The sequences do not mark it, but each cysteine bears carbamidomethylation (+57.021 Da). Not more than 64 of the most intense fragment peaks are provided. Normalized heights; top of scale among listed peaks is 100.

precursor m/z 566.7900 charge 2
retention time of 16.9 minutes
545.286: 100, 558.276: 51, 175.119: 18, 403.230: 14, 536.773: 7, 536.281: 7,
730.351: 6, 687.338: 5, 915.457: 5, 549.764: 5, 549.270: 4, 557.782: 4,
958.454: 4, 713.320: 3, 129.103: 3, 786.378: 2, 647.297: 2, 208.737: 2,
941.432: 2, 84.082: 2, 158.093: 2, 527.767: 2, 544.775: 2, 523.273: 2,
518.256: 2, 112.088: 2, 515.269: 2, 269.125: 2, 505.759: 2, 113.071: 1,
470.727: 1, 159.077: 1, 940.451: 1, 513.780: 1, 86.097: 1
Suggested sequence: GTK(carb)REDVER
Confidence: 0.80
Lower-ranked matches: (carb)-GTKREDVER 0.05
Localization is not certain.
What each peak is for the leading candidate:
y1	175.12
y3	403.23
y4	518.26
y5	647.30
b2	159.08
b6	730.35
b8	958.45
y1-17	158.09
y6-17	786.38
b6-17	713.32
b8-18	940.45
b8-17	941.43
b8-18^2	470.73
p-18^2	557.78
p-17^2	558.28
imm R-17	112.09

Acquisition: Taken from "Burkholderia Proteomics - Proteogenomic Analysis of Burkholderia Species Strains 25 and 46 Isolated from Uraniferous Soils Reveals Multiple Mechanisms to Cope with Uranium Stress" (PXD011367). Origin (species): Burkholderia sp. H5.7(2011). Conditions of this sample: strain: SRS-46; genome: SAMN08567954; material: cells; treatment: untreated (no uranium); dose: 0 µM uranium; time: 1 day; medium: 4 M medium with 0.04% yeast extract. Enzyme used for proteolysis: trypsin. The experiment used Q Exactive as its mass spectrometer.